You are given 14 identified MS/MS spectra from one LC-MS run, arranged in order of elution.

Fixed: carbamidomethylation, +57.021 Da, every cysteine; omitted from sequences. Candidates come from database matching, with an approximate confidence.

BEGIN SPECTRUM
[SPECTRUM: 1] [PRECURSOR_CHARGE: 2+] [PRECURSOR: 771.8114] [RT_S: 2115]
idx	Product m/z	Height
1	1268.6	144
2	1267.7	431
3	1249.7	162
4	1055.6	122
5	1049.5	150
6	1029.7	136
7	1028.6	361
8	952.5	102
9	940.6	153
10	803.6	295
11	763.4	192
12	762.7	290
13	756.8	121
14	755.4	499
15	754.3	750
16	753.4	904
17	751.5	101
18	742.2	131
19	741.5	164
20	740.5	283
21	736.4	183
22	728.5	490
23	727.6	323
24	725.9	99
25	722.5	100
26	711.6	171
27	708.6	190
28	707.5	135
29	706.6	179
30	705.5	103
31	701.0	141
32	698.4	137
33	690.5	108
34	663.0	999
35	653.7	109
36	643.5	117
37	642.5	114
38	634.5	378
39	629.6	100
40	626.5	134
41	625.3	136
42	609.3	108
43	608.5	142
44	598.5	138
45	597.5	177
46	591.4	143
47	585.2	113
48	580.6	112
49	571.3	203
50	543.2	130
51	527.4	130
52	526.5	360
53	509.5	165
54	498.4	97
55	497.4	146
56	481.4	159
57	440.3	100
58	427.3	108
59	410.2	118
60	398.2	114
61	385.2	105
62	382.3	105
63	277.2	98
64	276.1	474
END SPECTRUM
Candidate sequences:
#1 MSPGDDHPDAEDTR	confident, 99%
Mods: none; Protein match: Membrane protein insertase YidC (yidC, Q1CVG1); Protein's organism: Myxococcus xanthus
What each peak is:
276.1 y2
591.4 y5
634.5 b12^2
663.0 y12^2
706.6 y6
722.5 b7-H2O
740.5 b7
741.5 b7 M+1
803.6 y7
940.6 y8
952.5 b9
1055.6 y9
1249.7 b12-H2O
1267.7 b12
1268.6 b12 M+1

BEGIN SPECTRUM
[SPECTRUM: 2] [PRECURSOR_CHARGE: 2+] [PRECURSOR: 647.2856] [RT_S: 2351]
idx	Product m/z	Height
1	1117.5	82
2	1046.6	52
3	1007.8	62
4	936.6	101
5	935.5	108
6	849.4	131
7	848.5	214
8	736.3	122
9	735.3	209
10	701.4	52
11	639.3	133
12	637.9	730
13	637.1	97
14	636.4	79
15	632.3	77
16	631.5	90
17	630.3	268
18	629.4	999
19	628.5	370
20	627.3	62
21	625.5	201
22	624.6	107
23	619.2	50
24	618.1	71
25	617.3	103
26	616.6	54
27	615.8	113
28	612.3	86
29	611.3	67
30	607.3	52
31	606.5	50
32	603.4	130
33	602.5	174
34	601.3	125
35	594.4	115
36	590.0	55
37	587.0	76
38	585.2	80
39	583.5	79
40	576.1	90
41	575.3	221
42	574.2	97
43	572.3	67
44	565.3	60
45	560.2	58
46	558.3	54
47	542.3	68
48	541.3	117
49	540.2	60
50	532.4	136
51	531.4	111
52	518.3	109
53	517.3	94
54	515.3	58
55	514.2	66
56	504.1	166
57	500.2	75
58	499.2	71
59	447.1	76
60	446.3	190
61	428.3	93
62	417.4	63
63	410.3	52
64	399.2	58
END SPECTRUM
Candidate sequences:
#1 ASEASLCAGDQGK	probable, 90%
Mods: only the fixed ones; Protein match: Lipoprotein (MXAN_4966, Q1D2K1); Protein's organism: Myxococcus xanthus
What each peak is:
428.3 b5-H2O
446.3 b5
504.1 y5
541.3 b6-H2O
558.3 y6-NH3
575.3 y6
576.1 y6 M+1
637.9 precursor-H2O^2
701.4 b7-H2O
735.3 y7
736.3 y7 M+1
848.5 y8
849.4 y8 M+1
935.5 y9
1117.5 y11-H2O

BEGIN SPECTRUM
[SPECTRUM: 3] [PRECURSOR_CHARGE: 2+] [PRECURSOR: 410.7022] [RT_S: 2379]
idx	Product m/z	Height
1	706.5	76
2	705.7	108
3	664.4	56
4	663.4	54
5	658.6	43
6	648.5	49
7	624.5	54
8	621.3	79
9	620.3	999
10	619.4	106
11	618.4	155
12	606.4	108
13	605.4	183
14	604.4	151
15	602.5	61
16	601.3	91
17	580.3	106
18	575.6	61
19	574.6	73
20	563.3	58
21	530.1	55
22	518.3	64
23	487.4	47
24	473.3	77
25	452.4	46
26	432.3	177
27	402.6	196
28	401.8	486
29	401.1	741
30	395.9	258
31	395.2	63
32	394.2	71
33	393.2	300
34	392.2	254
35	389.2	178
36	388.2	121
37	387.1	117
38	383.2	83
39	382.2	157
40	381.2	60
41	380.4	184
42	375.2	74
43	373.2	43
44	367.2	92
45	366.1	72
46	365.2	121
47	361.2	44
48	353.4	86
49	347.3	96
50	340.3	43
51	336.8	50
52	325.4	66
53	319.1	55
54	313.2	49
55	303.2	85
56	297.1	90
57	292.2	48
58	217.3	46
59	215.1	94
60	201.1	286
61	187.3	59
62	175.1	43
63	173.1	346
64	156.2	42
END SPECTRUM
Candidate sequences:
#1 SLGMEAGR	confident, 99%
Mods: none; Protein match: Lipoprotein (MXAN_7332, Q1CVX8); Protein's organism: Myxococcus xanthus
What each peak is:
173.1 a2
175.1 y1
201.1 b2
215.1 y2-NH3
303.2 y3
367.2 y7^2
389.2 b4
401.8 precursor-H2O^2
432.3 y4
518.3 b5
563.3 y5
620.3 y6
621.3 y6 M+1

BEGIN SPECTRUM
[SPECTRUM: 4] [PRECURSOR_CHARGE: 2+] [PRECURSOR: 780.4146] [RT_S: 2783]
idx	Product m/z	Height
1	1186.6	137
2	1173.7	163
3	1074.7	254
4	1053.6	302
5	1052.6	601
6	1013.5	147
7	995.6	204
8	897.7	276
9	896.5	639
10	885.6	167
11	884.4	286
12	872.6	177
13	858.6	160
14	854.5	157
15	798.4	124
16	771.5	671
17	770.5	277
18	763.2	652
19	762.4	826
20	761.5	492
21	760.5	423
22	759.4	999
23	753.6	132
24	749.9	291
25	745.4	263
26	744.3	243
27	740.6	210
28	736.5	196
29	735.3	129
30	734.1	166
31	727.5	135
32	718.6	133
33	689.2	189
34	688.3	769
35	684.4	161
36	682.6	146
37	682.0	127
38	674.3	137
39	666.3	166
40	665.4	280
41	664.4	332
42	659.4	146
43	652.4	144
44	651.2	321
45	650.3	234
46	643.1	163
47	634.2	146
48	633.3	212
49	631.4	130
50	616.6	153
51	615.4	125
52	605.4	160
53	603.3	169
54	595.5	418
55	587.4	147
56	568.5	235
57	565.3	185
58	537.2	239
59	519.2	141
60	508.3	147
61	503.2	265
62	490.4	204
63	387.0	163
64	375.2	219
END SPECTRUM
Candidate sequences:
#1 LEQHGVLTNPAGAPR	confident, 99%
Mods: none; Protein match: L-allo-threonine aldolase (MXAN_1432, Q1DCD4); Protein's organism: Myxococcus xanthus
What each peak is:
490.4 b4-H2O
508.3 b4
537.2 a5
565.3 b5
568.5 y6
595.5 y12^2
659.4 y13^2
664.4 b6
759.4 b7-H2O
760.5 b7-H2O M+1
771.5 precursor-H2O^2
896.5 y9
897.7 y9 M+1
995.6 y10
1052.6 y11
1053.6 y11 M+1

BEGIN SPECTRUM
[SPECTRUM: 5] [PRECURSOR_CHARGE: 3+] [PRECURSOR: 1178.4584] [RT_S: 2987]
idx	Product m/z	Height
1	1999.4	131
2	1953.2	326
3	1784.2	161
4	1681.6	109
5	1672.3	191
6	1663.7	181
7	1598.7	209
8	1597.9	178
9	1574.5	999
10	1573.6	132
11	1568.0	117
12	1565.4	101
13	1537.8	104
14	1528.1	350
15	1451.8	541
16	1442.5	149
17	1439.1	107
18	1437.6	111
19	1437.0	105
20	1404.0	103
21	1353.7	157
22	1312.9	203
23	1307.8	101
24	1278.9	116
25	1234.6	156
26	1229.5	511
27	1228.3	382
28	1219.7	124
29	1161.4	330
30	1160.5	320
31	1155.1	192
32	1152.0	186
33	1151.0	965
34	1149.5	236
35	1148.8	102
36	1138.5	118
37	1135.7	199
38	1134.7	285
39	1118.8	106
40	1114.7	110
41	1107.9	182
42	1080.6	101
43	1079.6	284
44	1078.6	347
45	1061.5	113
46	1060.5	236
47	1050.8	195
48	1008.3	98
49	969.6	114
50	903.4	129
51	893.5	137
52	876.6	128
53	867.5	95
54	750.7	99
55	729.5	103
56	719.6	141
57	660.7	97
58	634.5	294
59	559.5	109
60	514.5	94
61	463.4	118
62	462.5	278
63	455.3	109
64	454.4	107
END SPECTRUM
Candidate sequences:
#1 CQVPENTCASSSDCGEGQECQAGQCVTASAER	probable, 90%
Mods: only the fixed ones; Protein match: OmpA family protein (MXAN_5152, Q1D218); Protein's organism: Myxococcus xanthus
What each peak is:
462.5 y4
463.4 y4 M+1
634.5 y6
719.6 y13^2
876.6 y16^2 or y8-NH3
893.5 y8
969.6 y18^2
1060.5 b9
1061.5 b9 M+1
1078.6 y10
1079.6 y10 M+1
1149.5 y11
1219.7 b22-H2O^2
1228.3 b22^2
1234.6 b11
1404.0 y26^2
1437.6 y13
1451.8 y27-H2O^2
1573.6 y29^2

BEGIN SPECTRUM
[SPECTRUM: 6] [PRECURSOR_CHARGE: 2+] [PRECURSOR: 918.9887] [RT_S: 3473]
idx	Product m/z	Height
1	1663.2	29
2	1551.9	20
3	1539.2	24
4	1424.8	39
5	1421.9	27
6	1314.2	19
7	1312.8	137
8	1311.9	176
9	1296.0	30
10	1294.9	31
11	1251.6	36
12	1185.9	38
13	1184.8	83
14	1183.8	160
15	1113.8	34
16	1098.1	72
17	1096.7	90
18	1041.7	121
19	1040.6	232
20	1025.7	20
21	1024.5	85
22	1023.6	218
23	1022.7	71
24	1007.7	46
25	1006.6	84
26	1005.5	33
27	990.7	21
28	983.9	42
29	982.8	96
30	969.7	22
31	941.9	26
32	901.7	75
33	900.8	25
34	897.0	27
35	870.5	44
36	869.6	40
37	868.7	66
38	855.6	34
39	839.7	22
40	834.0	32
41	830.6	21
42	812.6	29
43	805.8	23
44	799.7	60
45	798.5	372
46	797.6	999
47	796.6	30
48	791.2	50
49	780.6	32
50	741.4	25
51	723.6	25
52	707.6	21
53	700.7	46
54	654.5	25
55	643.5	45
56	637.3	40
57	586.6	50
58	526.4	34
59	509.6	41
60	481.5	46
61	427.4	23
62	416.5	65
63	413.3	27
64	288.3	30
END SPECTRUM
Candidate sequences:
#1 VAGANIQSNGGAPGGGLQLR	confident, 99%
Mods: none; Protein match: TonB-dependent receptor (MXAN_4746, Q1D365); Protein's organism: Myxococcus xanthus
What each peak is:
288.3 y2
413.3 b5
416.5 y3
509.6 b6-NH3
526.4 b6
586.6 y5
643.5 y6
654.5 b7
700.7 y7
723.6 b8-H2O
741.4 b8
780.6 y8-NH3
797.6 y8
798.5 y8 M+1
805.8 y17^2
855.6 b9
868.7 y9
969.7 b11
982.8 y11
983.9 y11 M+1
1022.7 b12-H2O
1023.6 b12-NH3
1024.5 b12-NH3 M+1
1040.6 b12
1041.7 b12 M+1
1096.7 y12
1183.8 y13
1184.8 y13 M+1
1251.6 b15
1294.9 y14-NH3
1296.0 y14-NH3 M+1
1311.9 y14
1312.8 y14 M+1
1421.9 b17
1424.8 y15
1663.2 b19

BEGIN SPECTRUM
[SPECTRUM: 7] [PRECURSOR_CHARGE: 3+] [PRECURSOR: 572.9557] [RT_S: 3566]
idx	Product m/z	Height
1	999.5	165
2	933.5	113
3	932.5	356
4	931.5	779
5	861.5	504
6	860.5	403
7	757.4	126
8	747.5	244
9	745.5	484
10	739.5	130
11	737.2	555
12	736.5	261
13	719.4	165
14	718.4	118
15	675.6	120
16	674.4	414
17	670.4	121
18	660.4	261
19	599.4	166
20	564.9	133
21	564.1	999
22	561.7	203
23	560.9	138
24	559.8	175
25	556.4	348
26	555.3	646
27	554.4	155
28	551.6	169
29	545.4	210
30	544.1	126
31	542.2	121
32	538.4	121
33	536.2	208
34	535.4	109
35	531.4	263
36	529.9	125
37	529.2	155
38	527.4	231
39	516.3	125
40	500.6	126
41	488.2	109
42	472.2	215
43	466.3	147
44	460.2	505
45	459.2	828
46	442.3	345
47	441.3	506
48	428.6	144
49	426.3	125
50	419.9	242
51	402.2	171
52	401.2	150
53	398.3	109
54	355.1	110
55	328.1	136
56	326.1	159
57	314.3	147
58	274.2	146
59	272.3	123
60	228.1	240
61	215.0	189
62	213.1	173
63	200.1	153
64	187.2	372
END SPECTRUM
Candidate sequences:
#1 NLANSVASVNSEEINR	confident, 99%
Mods: none; Protein match: TonB-dependent receptor (MXAN_4746, Q1D365); Protein's organism: Myxococcus xanthus
What each peak is:
228.1 b2
402.2 y3
419.9 b9-H2O^2
531.4 y4
559.8 y10^2
599.4 b6
660.4 y5
670.4 b7
739.5 b8-H2O
745.5 y14^2
747.5 y6
757.4 b8
861.5 y7

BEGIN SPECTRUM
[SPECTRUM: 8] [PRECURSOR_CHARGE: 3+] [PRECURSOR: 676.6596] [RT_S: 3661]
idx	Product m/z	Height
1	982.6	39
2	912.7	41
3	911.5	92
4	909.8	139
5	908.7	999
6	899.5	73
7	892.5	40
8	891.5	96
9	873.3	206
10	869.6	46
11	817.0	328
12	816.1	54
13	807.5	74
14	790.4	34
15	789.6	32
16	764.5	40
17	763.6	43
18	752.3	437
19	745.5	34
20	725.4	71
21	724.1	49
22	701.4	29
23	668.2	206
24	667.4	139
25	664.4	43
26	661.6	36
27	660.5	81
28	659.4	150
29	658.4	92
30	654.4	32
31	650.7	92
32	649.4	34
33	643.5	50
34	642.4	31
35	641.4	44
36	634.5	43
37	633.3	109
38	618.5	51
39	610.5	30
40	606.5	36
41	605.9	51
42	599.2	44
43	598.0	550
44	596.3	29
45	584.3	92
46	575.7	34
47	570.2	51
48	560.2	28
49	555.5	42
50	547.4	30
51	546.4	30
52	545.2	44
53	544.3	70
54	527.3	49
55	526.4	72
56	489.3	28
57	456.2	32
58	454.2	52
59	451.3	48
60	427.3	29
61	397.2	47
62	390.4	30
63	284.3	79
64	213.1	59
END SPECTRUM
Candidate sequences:
#1 LVALEGCGHTVQLDCAER	confident, 99%
Mods: only the fixed ones; Protein match: Hydrolase, alpha/beta fold family (MXAN_0220, Q1DFS1); Protein's organism: Myxococcus xanthus
What each peak is:
213.1 b2
284.3 b3
397.2 b4
526.4 b5
633.3 b12^2 or y5-NH3
643.5 y11^2
725.4 b7-H2O
752.3 y13^2
873.3 y15^2
891.5 y7
892.5 y7 M+1
908.7 y16^2

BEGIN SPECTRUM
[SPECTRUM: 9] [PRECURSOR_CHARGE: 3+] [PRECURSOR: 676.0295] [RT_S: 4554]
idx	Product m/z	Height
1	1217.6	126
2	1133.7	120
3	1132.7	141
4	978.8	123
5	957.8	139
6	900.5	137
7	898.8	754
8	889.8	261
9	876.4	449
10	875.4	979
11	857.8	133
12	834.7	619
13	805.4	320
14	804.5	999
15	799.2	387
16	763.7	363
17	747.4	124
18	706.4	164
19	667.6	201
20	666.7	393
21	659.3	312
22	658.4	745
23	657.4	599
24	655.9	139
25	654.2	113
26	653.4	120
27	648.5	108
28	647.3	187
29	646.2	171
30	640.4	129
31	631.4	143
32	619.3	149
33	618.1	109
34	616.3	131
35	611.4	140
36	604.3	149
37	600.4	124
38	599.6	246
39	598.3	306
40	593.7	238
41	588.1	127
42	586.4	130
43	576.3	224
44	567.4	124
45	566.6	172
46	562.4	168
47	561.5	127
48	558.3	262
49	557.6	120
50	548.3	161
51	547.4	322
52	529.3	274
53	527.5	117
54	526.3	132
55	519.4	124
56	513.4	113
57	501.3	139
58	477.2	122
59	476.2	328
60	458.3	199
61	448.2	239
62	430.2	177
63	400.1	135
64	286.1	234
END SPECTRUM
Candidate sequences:
#1 VMQAADTDIRPLVALEQR	probable, 90%
Mods: none; Protein match: S-adenosyl-L-methionine: L-methionine S-methyltransferase (MXAN_1123, Q1DD90); Protein's organism: Myxococcus xanthus
What each peak is:
286.1 y2-NH3
430.2 b4
501.3 b5
598.3 y10^2 or b6-H2O
616.3 y5 or b6
763.7 y13^2
799.2 y14^2
834.7 y15^2
898.8 y16^2

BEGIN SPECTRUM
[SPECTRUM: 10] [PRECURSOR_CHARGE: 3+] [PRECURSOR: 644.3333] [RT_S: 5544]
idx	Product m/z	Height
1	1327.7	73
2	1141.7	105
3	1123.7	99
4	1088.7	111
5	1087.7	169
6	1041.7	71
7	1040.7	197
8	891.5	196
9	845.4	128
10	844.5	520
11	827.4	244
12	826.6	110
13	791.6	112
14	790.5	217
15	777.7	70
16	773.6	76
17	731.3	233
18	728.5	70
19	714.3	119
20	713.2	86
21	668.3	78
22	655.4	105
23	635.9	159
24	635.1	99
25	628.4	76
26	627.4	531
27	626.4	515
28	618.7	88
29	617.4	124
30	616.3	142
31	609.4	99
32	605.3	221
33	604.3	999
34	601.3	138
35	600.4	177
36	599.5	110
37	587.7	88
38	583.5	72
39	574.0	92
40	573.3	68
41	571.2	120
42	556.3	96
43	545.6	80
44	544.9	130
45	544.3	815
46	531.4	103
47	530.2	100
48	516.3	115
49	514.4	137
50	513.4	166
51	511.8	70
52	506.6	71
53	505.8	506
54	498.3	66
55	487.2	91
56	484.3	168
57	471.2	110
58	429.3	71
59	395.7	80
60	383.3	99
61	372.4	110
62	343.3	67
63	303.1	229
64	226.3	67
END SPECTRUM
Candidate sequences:
#1 LNATAEMIPVTWPQFGR	probable, 90%
Mods: none; Protein match: Glycine dehydrogenase (decarboxylating) (gcvP, Q1D7X2); Protein's organism: Myxococcus xanthus
What each peak is:
383.3 b4-NH3
395.7 y6^2
471.2 b5 or b9^2
511.8 b10-H2O^2
544.3 y9^2
571.2 b11^2
583.5 b6-NH3
600.4 b6
604.3 y5
605.3 y5 M+1
655.4 b12-H2O^2
713.2 b13^2
731.3 y12^2 or b7
790.5 y6
791.6 y6 M+1
844.5 b8
845.4 b8 M+1
891.5 y7
1040.7 b10
1041.7 b10 M+1
1087.7 y9
1088.7 y9 M+1
1141.7 b11
1327.7 b12

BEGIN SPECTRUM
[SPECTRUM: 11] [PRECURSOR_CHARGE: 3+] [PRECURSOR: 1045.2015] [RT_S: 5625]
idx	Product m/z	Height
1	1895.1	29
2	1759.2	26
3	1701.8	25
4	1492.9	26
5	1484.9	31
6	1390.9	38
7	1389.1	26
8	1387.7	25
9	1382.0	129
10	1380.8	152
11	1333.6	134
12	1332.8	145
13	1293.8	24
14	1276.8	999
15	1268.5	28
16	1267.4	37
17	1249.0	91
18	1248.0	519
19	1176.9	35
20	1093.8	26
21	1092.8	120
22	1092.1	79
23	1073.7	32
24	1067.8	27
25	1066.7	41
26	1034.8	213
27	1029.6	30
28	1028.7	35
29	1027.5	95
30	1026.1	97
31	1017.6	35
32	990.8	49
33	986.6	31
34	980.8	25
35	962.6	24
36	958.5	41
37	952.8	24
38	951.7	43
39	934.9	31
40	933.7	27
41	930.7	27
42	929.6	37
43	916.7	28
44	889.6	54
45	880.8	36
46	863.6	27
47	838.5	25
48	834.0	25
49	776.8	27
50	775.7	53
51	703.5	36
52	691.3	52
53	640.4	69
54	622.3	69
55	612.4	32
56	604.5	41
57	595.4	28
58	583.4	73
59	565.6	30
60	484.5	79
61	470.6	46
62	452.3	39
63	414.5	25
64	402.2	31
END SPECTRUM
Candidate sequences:
#1 AVGELLGPTLDPGGPAFGGNHWTNPYLNIR	probable, 90%
Mods: none; Protein match: Lipoprotein (MXAN_4747, Q1D364); Protein's organism: Myxococcus xanthus
What each peak is:
583.4 b6
640.4 b7
775.7 y6
776.8 y6 M+1
838.5 b9
880.8 y15^2
889.6 y7
933.7 b10-H2O
951.7 b10
952.8 b10 M+1
990.8 y8
1034.8 y19^2
1066.7 b11
1067.8 b11 M+1
1092.1 y20^2
1176.9 y9
1248.0 y23^2
1332.8 y25^2
1484.9 y12

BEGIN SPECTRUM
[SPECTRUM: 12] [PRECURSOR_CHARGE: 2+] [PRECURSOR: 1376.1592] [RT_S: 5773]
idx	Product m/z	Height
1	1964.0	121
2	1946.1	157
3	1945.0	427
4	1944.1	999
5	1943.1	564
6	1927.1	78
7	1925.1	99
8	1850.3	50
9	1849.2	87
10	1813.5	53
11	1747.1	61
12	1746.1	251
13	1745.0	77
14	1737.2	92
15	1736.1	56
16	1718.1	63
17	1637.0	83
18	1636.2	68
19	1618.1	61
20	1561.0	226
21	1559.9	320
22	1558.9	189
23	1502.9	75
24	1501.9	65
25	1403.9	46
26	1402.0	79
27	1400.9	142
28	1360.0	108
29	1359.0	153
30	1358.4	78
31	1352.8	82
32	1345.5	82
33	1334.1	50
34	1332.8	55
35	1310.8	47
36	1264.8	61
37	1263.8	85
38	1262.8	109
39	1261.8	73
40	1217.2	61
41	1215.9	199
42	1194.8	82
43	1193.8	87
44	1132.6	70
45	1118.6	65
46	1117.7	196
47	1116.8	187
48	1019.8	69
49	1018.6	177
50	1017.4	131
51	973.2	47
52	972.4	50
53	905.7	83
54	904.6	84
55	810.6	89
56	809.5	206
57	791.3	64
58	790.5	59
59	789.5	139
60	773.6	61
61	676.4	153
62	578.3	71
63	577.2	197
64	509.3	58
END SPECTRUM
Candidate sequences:
#1 YTSTGALDPTWGTGGAVVLDLVGDDDR	probable, 90%
Mods: none; Protein match: Conserved domain protein (MXAN_5024, Q1D2E4); Protein's organism: Myxococcus xanthus
What each peak is:
577.2 y5
578.3 y5 M+1
676.4 y6
789.5 y7
790.5 y7 M+1
809.5 b8
810.6 b8 M+1
904.6 y8
972.4 y19^2
1017.4 y9
1116.8 y10
1193.8 b11
1194.8 b11 M+1
1215.9 y11
1400.9 y14
1402.0 y14 M+1
1501.9 y15
1502.9 y15 M+1
1558.9 y16
1745.0 y17
1925.1 y19-H2O
1943.1 y19

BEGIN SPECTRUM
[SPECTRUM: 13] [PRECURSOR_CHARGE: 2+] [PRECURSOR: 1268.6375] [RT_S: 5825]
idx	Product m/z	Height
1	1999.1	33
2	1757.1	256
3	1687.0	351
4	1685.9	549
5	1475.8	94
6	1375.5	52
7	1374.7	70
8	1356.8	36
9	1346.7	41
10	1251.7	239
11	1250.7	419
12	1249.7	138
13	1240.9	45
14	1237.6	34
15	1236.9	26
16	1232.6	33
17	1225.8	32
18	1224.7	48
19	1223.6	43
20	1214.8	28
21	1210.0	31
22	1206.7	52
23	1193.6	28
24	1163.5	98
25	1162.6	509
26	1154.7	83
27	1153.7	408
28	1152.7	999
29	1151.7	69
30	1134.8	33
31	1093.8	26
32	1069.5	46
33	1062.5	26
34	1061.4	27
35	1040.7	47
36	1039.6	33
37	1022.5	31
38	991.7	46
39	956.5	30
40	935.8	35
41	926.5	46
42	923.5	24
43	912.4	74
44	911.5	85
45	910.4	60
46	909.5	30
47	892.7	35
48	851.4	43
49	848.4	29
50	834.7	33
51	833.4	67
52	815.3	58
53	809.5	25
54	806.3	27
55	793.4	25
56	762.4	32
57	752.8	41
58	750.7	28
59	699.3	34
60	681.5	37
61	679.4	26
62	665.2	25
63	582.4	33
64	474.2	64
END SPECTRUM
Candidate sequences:
#1 FGMTTELAPIEALPGFSEAVAEGAK	probable, 90%
Mods: none; Protein match: Trigger factor (MXAN_6153, Q1CZ89); Protein's organism: Myxococcus xanthus
What each peak is:
762.4 b7-H2O
833.4 b8-H2O
851.4 b8
935.8 y19^2
1061.4 b10
1162.6 y12
1163.5 y12 M+1
1356.8 b13-H2O
1374.7 b13
1375.5 b13 M+1
1475.8 y15
1685.9 y17
1687.0 y17 M+1
1757.1 y18
1999.1 y20

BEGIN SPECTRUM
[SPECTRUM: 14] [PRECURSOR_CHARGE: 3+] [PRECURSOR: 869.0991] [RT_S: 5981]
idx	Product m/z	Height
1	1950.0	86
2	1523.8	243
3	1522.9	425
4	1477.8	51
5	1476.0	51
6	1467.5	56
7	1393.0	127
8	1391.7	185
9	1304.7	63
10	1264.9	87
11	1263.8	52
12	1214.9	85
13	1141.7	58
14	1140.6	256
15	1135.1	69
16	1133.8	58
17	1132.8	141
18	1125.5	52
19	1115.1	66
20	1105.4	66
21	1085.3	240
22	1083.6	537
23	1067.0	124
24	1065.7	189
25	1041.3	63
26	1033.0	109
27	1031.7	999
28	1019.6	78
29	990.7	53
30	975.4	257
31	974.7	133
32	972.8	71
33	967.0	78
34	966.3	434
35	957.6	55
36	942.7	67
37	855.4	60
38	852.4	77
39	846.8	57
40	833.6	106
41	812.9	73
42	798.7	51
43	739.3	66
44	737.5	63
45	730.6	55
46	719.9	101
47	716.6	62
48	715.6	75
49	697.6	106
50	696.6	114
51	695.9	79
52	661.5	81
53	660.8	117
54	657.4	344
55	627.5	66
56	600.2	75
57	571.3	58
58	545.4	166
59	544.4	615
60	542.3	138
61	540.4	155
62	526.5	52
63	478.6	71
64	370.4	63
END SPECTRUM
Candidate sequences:
#1 MEVLGLDNFIMGAMPDTLLPGNTR	probable, 90%
Mods: none; Protein match: TIGR04551 family protein (MXAN_5931, Q1CZV5); Protein's organism: Myxococcus xanthus
What each peak is:
526.5 y5-H2O
542.3 y10^2
544.4 y5
545.4 y5 M+1
657.4 y6
660.8 b12^2
696.6 b13^2
737.5 y14^2
855.4 b8-NH3
966.3 b18-H2O^2
975.4 b18^2
1019.6 b9
1031.7 b19^2
1065.7 y10-H2O
1067.0 y20^2
1083.6 y10
1132.8 b10
1133.8 b10 M+1
1263.8 b11
1391.7 b13
1522.9 b14
1523.8 b14 M+1

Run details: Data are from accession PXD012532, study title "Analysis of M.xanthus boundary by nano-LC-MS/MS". The sample was prepared from Myxococcus xanthus DK 1622. Proteomics of Myxococcus xanthus colony boundaries formed between wild-type DK1622 and the incompatible immunity mutant ΔMXAN_0049 on agar plates. Cells from the boundary zone are compared with cells from non-boundary interaction zones (DK1622 against DK1622 and ΔMXAN_0049 against ΔMXAN_0049), with three biological replicates each. Colony cells at interaction zone scraped from CTT agar, sonicated in PBS, reduced/alkylated, filter desalted, trypsin in-solution digest, ZipTip C18; nano-LC C18 (Reprosil) 120 min gradient, LTQ Orbitrap Velos Pro, DDA top10 CID. Experimental condition: strain: DK1622; material: colony cells from interaction zone; medium: CTT agar (1.5%); pairing: wild type with wild type (non-boundary); genotype: wild type. Digestion of the proteins employed trypsin. The fragmentation method was CID, and the measurements were made on LTQ Orbitrap Velos. Low-resolution MS/MS; allow 0.5 m/z on fragment masses.